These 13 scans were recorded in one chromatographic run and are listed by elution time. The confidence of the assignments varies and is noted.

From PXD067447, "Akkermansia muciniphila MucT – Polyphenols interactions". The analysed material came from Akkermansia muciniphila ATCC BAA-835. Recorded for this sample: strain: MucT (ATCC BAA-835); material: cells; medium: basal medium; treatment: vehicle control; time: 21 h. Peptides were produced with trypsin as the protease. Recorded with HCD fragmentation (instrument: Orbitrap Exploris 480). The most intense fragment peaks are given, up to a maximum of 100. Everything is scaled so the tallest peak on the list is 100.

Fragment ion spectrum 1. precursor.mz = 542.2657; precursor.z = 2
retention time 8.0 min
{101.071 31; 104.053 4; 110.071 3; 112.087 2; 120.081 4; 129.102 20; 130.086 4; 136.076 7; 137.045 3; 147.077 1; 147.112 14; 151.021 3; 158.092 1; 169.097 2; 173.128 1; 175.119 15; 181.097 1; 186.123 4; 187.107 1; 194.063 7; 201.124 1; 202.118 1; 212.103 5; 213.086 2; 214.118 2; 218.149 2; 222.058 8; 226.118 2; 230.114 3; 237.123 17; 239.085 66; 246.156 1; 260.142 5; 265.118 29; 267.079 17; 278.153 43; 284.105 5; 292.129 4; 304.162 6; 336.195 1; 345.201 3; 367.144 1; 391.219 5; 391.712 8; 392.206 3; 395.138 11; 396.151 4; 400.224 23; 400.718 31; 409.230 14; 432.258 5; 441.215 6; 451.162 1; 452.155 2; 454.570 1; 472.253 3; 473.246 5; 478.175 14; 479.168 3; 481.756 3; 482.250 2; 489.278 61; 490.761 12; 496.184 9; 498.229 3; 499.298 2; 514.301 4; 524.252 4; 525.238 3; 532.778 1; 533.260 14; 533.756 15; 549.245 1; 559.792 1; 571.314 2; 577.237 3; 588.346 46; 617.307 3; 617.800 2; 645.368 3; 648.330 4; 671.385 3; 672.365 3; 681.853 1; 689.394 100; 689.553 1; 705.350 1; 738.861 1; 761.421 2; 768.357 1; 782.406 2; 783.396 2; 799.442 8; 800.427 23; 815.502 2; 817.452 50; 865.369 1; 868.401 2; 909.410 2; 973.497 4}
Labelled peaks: y6 689.394, a2 239.085, y4 489.278, y7 817.452, y5 588.346, Q immonium 101.071, y7-NH3++ 400.718, y7-NH3 800.427, y7-H2O++ 400.224, b2 267.079, precursor-NH3++ 533.756, y1 175.119, b4-H2O 478.175, precursor-H2O++ 533.260, y7++ 409.230, y8++ 490.761, b3 395.138, b4 496.184, y7-H2O 799.442, Y immonium 136.076, y2 304.162, y3 432.258, internal QT-H2O 212.103, internal YQ 292.129, internal GK 186.123, y6-NH3 672.365, internal QT 230.114, y6-H2O 671.385, y6++ 345.201, y8-H2O++ 481.756, y4-NH3 472.253, R-NH3 immonium 112.087, b8 909.410, y8-NH3++ 482.250, y5-NH3 571.314, y1-NH3 158.092, internal TV-CO 173.128, internal QT-CO 202.118, y6-H2O++ 336.195, internal TV 201.124, a3 367.144
Ranked matches:
#1 CYQTVGKER (confidence 0.99)

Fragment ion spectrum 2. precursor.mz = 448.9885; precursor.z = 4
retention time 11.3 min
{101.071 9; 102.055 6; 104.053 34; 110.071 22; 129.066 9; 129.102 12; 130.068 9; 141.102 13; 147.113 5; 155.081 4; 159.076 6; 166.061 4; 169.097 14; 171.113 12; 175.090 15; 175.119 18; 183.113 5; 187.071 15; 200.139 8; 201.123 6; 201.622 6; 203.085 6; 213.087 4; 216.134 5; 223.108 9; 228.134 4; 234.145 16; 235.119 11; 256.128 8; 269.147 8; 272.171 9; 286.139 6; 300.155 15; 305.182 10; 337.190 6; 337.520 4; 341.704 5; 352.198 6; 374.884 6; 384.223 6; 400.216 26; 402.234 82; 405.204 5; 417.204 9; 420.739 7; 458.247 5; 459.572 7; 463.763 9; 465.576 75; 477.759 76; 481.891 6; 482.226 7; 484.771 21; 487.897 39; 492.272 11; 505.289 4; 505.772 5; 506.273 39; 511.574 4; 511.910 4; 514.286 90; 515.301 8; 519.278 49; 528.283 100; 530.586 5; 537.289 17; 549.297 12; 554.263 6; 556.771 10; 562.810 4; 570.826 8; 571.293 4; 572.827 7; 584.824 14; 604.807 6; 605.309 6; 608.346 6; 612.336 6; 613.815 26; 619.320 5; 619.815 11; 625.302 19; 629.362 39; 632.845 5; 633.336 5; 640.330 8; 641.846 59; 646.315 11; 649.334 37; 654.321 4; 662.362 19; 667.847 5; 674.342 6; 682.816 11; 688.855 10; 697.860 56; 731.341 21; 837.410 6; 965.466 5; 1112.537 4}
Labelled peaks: y12+++ 465.576, y12++ 697.860, y11++ 649.334, y10++ 613.815, y8++ 484.771, y1 175.119, b3 300.155, y9++ 549.297, b2 171.113, y12-H2O++ 688.855, y11-H2O++ 640.330, E immonium 102.055, y10-H2O++ M+1 605.309, y10-H2O++ 604.807
Ranked matches:
#1 IGEVPAEEPERPASRR (confidence 0.99)
Likely co-fragmented peptide: MAGAPDHFQYHHQPR [z=4] - b2 203.085, y2 272.171, y4 537.289, y6 837.410, y7 965.466, y8 1112.537

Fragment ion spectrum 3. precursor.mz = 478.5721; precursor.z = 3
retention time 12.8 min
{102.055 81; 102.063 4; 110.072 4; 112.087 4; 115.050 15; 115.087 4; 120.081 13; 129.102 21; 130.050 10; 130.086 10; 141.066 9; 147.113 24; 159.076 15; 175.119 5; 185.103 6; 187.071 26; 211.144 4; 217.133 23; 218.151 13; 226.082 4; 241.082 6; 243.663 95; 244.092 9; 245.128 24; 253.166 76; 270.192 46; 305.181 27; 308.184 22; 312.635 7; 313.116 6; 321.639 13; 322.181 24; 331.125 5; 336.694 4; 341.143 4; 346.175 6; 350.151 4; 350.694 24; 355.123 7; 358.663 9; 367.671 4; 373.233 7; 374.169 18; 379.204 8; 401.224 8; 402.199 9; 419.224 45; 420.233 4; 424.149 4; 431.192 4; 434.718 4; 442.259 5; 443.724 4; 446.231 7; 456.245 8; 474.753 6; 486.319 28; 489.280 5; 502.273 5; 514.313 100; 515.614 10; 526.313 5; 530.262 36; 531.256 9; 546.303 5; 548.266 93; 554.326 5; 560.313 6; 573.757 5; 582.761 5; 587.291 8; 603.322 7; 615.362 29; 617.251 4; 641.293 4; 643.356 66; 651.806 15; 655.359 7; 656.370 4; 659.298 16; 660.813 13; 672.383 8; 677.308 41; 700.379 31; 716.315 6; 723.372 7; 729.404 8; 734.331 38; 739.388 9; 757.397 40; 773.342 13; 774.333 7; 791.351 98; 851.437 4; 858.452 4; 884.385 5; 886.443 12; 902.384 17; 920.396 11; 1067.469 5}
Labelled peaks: b4 514.313, y8 791.351, y5 548.266, E immonium 102.055, b2-NH3 253.166, b5 643.356, b2 270.192, y4 419.224, y6 677.308, b7 757.397, y7 734.331, y5-H2O 530.262, b6 700.379, a5 615.362, a4 486.319, y3 305.181, internal EG 187.071, b6++ 350.694, internal PF 245.128, b5++ 322.181, y1 147.113, internal PF-CO 217.133, y1-H2O 129.102, internal PFE 374.169, y9-H2O 902.384, y6-H2O 659.298, internal GG 115.050, internal SA 159.076, y12-H2O++ 651.806, y8-H2O 773.342, F immonium 120.081, y2 218.151, y12++ 660.813, b8 886.443, y9 920.396, y1-NH3 130.086, y7-H2O++ 358.663, internal SA-H2O 141.066, y4-NH3 402.199, b7-H2O 739.388, internal EN 244.092, a7 729.404, a6 672.383, b7++ 379.204, y8-NH3 774.333, internal ENS-H2O 313.116, y7-H2O 716.315, b3-H2O++ 175.119, y10 1067.469, y11++ 582.761, internal ENS 331.125, y11-H2O++ 573.757, internal EN-H2O 226.082, internal PFEGGE 617.251, b8++ 443.724, R-NH3 immonium 112.087, internal PFEG 431.192, b8-H2O++ 434.718, y7++ 367.671
Ranked matches:
#1 IRPFEGGEENSAK (confidence 0.99)

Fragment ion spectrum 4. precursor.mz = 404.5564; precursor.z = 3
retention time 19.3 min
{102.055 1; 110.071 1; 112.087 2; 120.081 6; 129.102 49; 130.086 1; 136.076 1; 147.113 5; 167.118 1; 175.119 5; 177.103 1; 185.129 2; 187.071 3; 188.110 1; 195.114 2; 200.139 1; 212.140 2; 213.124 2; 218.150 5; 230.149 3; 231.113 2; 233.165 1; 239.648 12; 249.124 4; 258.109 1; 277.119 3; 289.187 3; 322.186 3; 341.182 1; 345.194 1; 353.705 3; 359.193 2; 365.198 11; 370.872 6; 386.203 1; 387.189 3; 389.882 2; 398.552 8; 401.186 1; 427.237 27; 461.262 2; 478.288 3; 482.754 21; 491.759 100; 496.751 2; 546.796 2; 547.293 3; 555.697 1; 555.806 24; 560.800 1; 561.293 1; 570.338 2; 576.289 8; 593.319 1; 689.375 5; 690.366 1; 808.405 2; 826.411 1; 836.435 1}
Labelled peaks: y7++ 491.759, y6++ 427.237, y8++ 555.806, y7-H2O++ 482.754, y3++ 239.648, precursor-H2O+++ 398.552, y4-NH3 576.289, F immonium 120.081, y8+++ 370.872, y5-NH3 689.375, y1 175.119, internal EF-CO 249.124, y8-NH3++ 547.293, b2 230.149, y3 478.288, y2 322.186, y5++ 353.705, internal EF 277.119, b3 359.193, y3-NH3 461.262, b2-H2O 212.140, y8-H2O++ 546.796, R-NH3 immonium 112.087, b2-NH3 213.124, y6-NH3 836.435, E immonium 102.055, y4 593.319, b3-H2O 341.182, y5-NH3++ 345.194
Ranked matches:
#1 TKEFIDRFR (confidence 0.99)

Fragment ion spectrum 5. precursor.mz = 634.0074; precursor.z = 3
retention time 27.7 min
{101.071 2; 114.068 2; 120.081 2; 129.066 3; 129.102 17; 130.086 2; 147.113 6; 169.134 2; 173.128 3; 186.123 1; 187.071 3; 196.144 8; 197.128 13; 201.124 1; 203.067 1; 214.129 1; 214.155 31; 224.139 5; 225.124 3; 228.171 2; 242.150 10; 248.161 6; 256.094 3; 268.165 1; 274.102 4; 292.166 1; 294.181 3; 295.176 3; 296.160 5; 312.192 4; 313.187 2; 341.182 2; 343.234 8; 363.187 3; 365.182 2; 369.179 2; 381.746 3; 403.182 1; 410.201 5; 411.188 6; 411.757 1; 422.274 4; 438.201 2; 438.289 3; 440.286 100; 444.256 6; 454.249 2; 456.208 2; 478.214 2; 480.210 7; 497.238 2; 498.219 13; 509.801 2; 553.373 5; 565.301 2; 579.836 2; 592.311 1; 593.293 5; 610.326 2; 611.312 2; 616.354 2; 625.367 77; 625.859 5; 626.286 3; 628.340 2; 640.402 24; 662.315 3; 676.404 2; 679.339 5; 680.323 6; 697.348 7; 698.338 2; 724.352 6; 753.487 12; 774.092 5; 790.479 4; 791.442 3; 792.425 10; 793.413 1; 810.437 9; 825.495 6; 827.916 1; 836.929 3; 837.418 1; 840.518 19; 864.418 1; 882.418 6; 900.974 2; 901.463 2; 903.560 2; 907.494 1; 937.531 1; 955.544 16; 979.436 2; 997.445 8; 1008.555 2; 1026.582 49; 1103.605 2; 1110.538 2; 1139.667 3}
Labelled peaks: y1-H2O 129.102, y9 997.445, y6 724.352, y8 882.418, y1 147.113, y2 248.161, b7 790.479, y3 363.187, y15++ 836.929, y4 478.214, b9++ 509.801, y16++ 900.974, y10 1110.538, y1-NH3 130.086, y9-H2O 979.436, b2 228.171, b8 903.560, F immonium 120.081, y15-H2O++ 827.916, y8-H2O 864.418
Ranked matches:
#1 VKYKGTLLDGTVFDDTK (confidence 0.90)
Likely co-fragmented peptide: QIADSLSIPPVK [z=2] - b2 242.150, b3 313.187, y3 343.234, y4 440.286, y5 553.373, y6 640.402, y7 753.487, y8 840.518, y9 955.544, y10 1026.582, y11 1139.667

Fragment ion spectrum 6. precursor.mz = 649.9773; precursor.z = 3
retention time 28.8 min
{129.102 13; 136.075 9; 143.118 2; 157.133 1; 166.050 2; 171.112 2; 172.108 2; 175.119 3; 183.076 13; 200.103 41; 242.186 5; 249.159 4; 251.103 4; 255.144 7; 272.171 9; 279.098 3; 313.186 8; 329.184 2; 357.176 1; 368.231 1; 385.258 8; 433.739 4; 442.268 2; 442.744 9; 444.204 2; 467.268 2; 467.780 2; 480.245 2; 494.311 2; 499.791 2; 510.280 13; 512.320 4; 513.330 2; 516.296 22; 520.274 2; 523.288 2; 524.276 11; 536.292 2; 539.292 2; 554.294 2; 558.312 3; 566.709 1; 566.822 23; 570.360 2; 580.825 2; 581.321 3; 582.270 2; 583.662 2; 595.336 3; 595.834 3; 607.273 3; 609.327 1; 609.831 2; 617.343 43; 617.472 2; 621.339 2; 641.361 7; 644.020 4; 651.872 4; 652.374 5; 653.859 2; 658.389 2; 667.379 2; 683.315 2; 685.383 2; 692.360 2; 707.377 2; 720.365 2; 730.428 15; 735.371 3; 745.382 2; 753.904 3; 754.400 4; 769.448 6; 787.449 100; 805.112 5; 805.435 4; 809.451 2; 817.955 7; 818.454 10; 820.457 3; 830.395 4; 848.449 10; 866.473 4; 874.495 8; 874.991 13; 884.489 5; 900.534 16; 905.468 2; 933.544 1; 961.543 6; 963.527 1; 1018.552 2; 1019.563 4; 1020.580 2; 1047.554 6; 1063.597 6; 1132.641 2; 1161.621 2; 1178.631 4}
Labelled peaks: y6 830.395, y1 175.119, y16+++ 607.273, b8 745.382, y5 683.315, y4 582.270
Ranked matches:
#1 KGVSGSTQNQMFTFEMR (confidence 0.90)
Likely co-fragmented peptide: AQLKAEKDYIGLTMLPR [z=3] - b2 200.103, y2 272.171, b3 313.186, y3 385.258, b5 512.320, y4 516.296, y5 617.343, b6 641.361, y6 730.428, y7 787.449, b8 884.489, y8 900.534, y9 1063.597

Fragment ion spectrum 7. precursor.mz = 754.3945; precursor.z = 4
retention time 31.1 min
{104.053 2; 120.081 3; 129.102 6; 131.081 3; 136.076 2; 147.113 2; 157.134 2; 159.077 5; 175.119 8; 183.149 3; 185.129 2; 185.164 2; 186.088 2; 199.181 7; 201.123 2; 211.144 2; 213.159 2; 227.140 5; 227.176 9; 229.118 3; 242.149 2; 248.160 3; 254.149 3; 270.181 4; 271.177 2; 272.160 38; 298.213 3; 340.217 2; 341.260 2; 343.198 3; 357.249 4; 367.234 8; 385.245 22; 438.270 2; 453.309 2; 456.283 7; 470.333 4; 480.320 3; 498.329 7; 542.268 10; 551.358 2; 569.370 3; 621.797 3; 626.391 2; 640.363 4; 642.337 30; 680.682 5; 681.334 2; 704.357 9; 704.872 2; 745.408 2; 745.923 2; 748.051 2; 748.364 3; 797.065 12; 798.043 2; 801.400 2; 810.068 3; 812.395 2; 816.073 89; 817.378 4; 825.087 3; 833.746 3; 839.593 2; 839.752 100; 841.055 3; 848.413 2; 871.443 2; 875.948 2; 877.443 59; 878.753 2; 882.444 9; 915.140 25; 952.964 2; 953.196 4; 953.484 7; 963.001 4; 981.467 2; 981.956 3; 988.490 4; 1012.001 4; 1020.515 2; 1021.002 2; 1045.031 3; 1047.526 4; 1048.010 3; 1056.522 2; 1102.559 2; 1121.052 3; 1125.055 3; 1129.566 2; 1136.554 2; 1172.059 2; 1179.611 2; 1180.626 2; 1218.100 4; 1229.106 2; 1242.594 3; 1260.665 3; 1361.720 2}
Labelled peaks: y23+++ 839.752, y22+++ 816.073, y24+++ 877.443, b3 272.160, y17+++ 642.337, y25+++ 915.140, b4 385.245, y21+++ 797.065, y4 542.268, y19+++ 704.357, internal IL 227.176, y1 175.119, b4-H2O 367.234, internal IL-CO 199.181, b5 498.329, b2 159.077, y18+++ 680.682, a4 357.249, y17++ 963.001, y19-NH3++ 1047.526, y18-NH3++ 1012.001, a5 470.333, a2 131.081, b3-H2O 254.149, F immonium 120.081, b6 569.370, b5-H2O 480.320, y20-NH3++ 1121.052, internal AIL 298.213, internal TV 201.123, internal AI 185.129, b7 626.391, internal AI-CO 157.134, M immonium 104.053, b6-H2O 551.358, y20++ 1129.566, internal LAG 242.149, y18++ 1020.515
Ranked matches:
#1 SAILLAGMFADGTTTVRQPAVTRDHTER (confidence 0.90)

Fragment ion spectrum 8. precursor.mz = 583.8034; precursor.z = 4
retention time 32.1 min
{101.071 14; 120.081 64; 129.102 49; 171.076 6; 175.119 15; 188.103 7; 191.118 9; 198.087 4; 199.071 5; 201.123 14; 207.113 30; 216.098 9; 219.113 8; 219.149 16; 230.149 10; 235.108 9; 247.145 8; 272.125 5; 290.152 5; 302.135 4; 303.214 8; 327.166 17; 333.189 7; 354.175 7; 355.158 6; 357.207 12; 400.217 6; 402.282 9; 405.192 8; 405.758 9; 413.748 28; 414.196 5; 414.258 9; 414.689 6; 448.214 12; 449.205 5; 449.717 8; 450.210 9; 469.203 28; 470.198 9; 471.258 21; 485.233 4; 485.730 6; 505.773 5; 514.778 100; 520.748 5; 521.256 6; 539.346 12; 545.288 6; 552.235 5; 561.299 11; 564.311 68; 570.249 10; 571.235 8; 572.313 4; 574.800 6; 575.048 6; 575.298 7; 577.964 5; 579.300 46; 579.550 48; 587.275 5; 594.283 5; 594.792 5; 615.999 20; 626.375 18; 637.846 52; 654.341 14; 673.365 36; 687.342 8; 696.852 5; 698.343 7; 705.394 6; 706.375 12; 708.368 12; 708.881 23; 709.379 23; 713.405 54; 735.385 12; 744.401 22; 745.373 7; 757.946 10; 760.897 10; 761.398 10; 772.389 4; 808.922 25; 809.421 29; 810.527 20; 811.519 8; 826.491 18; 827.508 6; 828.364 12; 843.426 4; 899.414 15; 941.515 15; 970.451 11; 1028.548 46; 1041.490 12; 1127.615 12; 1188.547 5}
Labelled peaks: y9++ 514.778, y10++ 564.311, F immonium 120.081, y6 713.405, y11++ 637.846, precursor-NH3++++ 579.550, y9 1028.548, precursor-H2O++++ 579.300, y12++ 673.365, y15++ M+1 809.421, y7++ 413.748, b5-H2O 469.203, y15++ 808.922, y13++ M+1 709.379, y13++ 708.881, y14++ 744.401, y8++ 471.258, y17+++ 615.999, y5 626.375, y7 826.491, internal FV-CO 219.149, b9-NH3 899.414, y1 175.119, y8 941.515, y18+++ 654.341, a1 101.071, internal IS 201.123, y4 539.346, y10 1127.615, y20+++ 706.375, y21+++ 735.385, b11-NH3 1041.490, y6++ 357.207, b10-NH3 970.451, internal TK 230.149, b6-H2O 570.249, b9-NH3++ 450.210, internal AF-CO 191.118, b2 216.098, y3 402.282, b14-H2O++ 687.342, b6-NH3 571.235, b9-H2O++ 449.717, y2 303.214, internal FV 247.145, internal AF 219.113, a2 188.103, b7-H2O 698.343, b4-H2O 354.175, internal KEAA 400.217, b8-NH3++ 414.689, b4-NH3 355.158, b10-NH3++ 485.730, b12-NH3 1188.547, b8-H2O++ 414.196, y9-H2O++ 505.773, b2-NH3 199.071, b12-H2O++ 594.283, internal GVD 272.125, internal FVSD 449.205, internal AAF 290.152, internal VSD 302.135, b10-H2O++ 485.233, b2-H2O 198.087
Ranked matches:
#1 QSGVDTKEAAAFVSDISSHVKR (confidence 0.99)
Likely co-fragmented peptide: DLKDKGPWTFIDASR [z=3] - y3 333.189, y4 448.214, y5 561.299, y6 708.368

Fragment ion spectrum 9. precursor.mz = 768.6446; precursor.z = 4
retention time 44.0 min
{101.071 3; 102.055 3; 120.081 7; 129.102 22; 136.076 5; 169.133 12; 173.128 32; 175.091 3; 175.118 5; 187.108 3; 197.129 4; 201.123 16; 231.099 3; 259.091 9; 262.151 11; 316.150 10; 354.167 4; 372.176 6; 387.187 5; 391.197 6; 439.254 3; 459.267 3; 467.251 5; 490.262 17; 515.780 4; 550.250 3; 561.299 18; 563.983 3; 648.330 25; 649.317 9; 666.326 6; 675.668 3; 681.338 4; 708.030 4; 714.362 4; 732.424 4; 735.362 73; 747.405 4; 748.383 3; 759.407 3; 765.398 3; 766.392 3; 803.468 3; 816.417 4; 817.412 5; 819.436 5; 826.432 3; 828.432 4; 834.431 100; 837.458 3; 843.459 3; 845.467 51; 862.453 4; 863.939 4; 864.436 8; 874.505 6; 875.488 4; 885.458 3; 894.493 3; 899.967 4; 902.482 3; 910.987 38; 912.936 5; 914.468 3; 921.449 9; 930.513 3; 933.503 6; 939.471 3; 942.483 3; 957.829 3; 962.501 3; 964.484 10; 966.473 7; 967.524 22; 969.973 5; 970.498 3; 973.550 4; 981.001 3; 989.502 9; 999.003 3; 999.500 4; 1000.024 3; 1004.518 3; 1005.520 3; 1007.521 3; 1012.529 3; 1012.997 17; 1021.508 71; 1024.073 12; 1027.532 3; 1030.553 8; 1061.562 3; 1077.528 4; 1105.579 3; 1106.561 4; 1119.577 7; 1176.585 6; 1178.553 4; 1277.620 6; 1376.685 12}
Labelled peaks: y8 834.431, y7 735.362, b17++ 1021.508, a2 173.128, y6 648.330, y5 561.299, b17-NH3++ 1012.997, y4 490.262, b2 201.123, b12 1376.685, internal PV-CO 169.133, y2 262.151, b16++ 964.484, b3 316.150, y10 1030.553, F immonium 120.081, b8 966.473, b19++ 1119.577, y3 391.197, y9 933.503, b11 1277.620, b7 819.436, Y immonium 136.076, y1 175.118, y9++ 467.251, b4 387.187, y8-NH3 817.412, y10++ 515.780, b17+++ 681.338, b10 1178.553, y8-H2O 816.417, b15++ 899.967, internal PV 197.129, E immonium 102.055, internal VS 187.108, b14++ 826.432, b5 550.250
Ranked matches:
#1 SLDAYLRM(+15.99)PDVVKFFENPVVSSAVESR (confidence 0.99)

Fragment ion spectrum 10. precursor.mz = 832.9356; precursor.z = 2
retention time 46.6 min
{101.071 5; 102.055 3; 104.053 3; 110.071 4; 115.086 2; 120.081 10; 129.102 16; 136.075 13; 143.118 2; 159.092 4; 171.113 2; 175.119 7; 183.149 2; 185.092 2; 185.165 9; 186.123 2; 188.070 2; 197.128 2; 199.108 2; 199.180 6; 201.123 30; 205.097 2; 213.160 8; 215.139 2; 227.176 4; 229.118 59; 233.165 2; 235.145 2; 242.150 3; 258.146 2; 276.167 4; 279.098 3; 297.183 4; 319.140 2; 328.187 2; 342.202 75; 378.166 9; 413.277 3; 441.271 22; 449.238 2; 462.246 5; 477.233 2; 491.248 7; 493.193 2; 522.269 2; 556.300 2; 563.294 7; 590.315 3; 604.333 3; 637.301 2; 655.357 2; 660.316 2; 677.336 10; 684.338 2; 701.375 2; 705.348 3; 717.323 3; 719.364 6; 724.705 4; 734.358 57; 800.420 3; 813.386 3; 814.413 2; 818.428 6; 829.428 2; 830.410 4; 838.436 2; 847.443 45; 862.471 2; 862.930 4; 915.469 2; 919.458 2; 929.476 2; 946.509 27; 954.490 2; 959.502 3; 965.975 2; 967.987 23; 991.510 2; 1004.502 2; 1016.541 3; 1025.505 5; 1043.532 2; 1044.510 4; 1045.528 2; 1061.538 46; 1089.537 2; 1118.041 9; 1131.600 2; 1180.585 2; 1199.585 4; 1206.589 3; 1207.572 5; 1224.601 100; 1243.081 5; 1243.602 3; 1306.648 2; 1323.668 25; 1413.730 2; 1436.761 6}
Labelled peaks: y10 1224.601, b3 342.202, b2 229.118, y6 734.358, y9 1061.538, y7 847.443, a2 201.123, y8 946.509, y11 1323.668, b4 441.271, Y immonium 136.075, y5 677.336, internal VYD 378.166, internal LV-CO 185.165, internal LV 213.160, internal LVYD 491.248, y1 175.119, y4 563.294, internal IL-CO 199.180, b6 719.364, b7 818.428, y12 1436.761, y3 462.246, y10-NH3 1207.572, W immonium 159.092, y9-NH3 1044.510, y2 276.167, internal IL 227.176, y7-NH3 830.410, a4 413.277, y10-H2O 1206.589, b5 604.333, internal YD 279.098, b7-H2O 800.420, y9-H2O++ 522.269, internal DVI 328.187, y5-NH3 660.316, internal VYDV 477.233, y7-H2O 829.428, y9-H2O 1043.532, y8-NH3 929.476, internal IG-CO 143.118, internal IG 171.113, y11-NH3 1306.648
Ranked matches:
#1 DILVYDVIGNTWTR (confidence 0.99)

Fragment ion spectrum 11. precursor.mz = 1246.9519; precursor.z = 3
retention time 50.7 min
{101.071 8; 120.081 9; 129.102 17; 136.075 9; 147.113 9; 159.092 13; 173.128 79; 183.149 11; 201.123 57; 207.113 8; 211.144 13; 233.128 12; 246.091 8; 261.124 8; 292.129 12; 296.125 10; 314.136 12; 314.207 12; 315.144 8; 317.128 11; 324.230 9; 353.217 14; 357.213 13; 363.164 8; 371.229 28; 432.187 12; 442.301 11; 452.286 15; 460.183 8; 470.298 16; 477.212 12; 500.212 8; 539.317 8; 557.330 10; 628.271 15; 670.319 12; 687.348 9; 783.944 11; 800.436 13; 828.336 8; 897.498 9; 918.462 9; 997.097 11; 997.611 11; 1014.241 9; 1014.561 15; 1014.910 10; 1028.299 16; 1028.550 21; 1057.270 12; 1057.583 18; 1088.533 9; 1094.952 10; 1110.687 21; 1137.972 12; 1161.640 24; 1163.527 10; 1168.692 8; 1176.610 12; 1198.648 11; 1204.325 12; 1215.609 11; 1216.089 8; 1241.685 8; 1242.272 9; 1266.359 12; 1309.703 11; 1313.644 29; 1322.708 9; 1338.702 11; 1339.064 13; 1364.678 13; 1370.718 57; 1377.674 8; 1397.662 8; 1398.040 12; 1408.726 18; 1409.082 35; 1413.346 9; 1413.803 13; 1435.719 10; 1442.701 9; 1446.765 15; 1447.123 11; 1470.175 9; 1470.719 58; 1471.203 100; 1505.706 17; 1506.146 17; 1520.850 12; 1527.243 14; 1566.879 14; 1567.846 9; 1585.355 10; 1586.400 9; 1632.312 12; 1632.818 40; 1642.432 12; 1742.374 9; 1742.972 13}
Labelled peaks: y2-NH3 201.123, y1-H2O 129.102, b8 800.436, b5 477.212, b7-NH3 670.319, b3 292.129, y11 1163.527, y27++ 1470.175, b7 687.348, Y immonium 136.075, F immonium 120.081, y1 147.113, Q immonium 101.071, a2 207.113, b5-NH3 460.183, b4 363.164
Ranked matches:
#1 AYGANPLIGEQPVSGFMTRNPIYVMEDDLAAEAAK (confidence 0.60)

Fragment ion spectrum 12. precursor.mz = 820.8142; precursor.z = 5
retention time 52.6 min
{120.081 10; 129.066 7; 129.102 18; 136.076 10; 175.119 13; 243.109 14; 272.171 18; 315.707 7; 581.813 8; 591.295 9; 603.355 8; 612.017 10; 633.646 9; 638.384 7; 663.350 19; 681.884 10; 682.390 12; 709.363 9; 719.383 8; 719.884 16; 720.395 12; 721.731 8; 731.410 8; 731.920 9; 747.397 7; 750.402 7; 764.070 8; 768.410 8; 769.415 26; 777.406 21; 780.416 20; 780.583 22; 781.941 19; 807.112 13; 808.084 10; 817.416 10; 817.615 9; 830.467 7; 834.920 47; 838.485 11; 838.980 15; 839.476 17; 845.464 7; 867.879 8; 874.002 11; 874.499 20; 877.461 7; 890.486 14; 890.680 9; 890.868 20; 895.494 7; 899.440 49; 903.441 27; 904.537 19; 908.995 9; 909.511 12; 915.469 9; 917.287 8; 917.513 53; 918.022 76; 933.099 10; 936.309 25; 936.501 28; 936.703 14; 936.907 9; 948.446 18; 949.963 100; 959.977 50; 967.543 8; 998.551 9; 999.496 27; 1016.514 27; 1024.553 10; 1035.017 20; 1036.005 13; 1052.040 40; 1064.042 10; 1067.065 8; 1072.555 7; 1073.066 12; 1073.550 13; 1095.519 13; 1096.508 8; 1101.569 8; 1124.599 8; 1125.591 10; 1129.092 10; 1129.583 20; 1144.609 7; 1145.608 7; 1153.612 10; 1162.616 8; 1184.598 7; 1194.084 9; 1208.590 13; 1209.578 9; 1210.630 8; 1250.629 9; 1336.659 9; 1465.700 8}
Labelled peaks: y16++ 949.963, b16++ 959.977, y15++ 899.440, y14++ 834.920, b18++ 1052.040, b17++ 1016.514, y17++ 999.496, b15++ 903.441, y13++ 777.406, y18++ 1035.017, y11++ 663.350, b8 948.446, y12++ 719.884, y1 175.119, b9 1095.519, b10 1208.590, precursor-NH3^5 817.416, F immonium 120.081, Y immonium 136.076, b11 1336.659, y5 591.295, y16+++ 633.646, precursor-NH3^5 M+1 817.615, b19++ 1101.569, b20+++ 768.410, b12 1465.700, y10++ 581.813, y10 1162.616, y6 719.383, y10-NH3 1145.608, y7-NH3 830.467, y10-H2O 1144.609
Ranked matches:
#1 KGLDFEEEFLQEKPDILAVTEDDLYSDIKKELCAR (confidence 0.99)

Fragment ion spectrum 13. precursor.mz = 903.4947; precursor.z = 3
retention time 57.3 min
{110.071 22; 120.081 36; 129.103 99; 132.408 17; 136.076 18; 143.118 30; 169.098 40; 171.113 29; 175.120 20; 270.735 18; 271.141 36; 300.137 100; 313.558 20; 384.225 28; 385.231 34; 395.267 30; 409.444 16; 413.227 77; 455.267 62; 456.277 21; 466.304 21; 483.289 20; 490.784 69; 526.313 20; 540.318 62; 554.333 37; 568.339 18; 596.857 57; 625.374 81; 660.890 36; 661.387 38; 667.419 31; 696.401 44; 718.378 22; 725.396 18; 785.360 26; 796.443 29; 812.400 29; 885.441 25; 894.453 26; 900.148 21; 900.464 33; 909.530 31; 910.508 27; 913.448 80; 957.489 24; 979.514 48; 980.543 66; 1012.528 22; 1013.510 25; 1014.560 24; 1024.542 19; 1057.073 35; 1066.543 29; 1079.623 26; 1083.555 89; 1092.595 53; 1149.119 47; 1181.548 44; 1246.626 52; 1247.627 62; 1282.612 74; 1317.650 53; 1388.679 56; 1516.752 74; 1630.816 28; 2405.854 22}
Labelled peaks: b3 300.137, y1-H2O 129.103, y10 1083.555, y8 913.448, b4 413.227, y15 1516.752, b11 980.543, y11 M+1 1247.627, y13 1388.679, y12 1317.650, y11 1246.626, internal AGAA 271.141, a4 385.231, y18++ 900.464, b10 909.530, internal PAII 395.267, y7 812.400, b9 796.443, y10-NH3 1066.543, b12 1079.623, y9 1012.528, internal PAIIA 466.304, b5 526.313, Y immonium 136.076, b8 725.396
Ranked matches:
#1 MPAIIAGAAIAVLGAAAYAVTGYMGEKK (confidence 0.85)